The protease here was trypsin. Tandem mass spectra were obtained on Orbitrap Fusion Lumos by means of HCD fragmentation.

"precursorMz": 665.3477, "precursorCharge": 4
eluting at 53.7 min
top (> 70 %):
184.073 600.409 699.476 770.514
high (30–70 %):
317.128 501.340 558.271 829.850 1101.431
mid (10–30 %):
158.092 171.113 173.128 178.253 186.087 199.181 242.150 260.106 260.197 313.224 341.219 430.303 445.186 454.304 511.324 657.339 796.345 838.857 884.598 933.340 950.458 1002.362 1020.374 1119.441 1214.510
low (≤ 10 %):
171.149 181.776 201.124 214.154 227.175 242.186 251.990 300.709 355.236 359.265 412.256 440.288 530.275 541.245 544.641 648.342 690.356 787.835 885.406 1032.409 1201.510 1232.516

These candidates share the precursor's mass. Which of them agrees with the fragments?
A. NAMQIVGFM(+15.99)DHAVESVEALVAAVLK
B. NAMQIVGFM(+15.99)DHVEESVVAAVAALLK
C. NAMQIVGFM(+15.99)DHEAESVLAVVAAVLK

C; NAMQIVGFM(+15.99)DHEAESVLAVVAAVLK. Compare the matched b and y ions: 11 for A, 6 for B and 14 for C.

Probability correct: 0.99
Peak annotations: 158.092 (a2), 171.113 (int(AV)), 186.087 (b2), 214.154 (int(QI-28)), 242.150 (int(QI)), 242.186 (y2-18), 260.106 (int(MQ)), 260.197 (y2), 300.709 (y6(2+)), 317.128 (b3), 341.219 (int(QIV)), 355.236 (int(AAVL)), 359.265 (y3), 430.303 (y4), 445.186 (b4), 501.340 (y5), 530.275 (a5), 541.245 (b5-17), 558.271 (b5), 600.409 (y6), 657.339 (b6), 699.476 (y7), 770.514 (y8), 829.850 (b15-18(2+)), 838.857 (b15(2+))